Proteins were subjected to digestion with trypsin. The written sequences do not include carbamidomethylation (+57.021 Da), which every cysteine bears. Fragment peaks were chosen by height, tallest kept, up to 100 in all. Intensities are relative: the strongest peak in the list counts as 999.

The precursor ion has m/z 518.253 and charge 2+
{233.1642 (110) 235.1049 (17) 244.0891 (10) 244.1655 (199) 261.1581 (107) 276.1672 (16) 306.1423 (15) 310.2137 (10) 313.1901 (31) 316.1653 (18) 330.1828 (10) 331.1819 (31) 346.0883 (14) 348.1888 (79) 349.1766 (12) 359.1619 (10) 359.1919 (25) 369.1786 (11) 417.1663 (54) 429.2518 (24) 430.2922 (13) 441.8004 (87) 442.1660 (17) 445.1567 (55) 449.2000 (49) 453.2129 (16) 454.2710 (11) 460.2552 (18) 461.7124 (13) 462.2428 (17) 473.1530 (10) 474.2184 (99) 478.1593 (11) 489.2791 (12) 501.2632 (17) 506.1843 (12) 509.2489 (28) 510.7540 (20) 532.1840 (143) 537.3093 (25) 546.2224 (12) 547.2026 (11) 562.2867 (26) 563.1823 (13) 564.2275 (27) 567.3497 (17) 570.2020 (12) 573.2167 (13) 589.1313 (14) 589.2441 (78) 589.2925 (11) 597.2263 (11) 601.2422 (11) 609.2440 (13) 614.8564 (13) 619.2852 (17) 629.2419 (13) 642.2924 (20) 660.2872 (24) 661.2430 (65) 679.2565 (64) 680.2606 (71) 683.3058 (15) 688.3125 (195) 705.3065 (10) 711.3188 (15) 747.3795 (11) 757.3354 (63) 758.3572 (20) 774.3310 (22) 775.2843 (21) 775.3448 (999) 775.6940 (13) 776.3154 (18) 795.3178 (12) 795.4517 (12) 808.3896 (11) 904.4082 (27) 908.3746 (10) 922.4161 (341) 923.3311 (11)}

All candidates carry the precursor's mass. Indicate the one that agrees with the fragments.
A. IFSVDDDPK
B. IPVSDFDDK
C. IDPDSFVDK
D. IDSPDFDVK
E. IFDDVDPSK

A (IFSVDDDPK). Matching b and y ions: 11 for A, 3 for B, 2 for C, 2 for D and 5 for E.

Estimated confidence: high, 99%
Assignments: 233.1642 a2, 235.1049 internal FS, 244.1655 y2, 261.1581 b2, 330.1828 b3-H2O, 346.0883 internal DDD, 348.1888 b3, 359.1919 y3, 429.2518 b4-H2O, 445.1567 internal VDDD, 449.2000 internal FSVD, 461.7124 y8 2+, 474.2184 y4, 509.2489 precursor-H2O 2+, 562.2867 b5, 589.2441 y5, 688.3125 y6, 757.3354 y7-H2O, 774.3310 b7-H2O, 775.3448 y7, 904.4082 y8-H2O, 922.4161 y8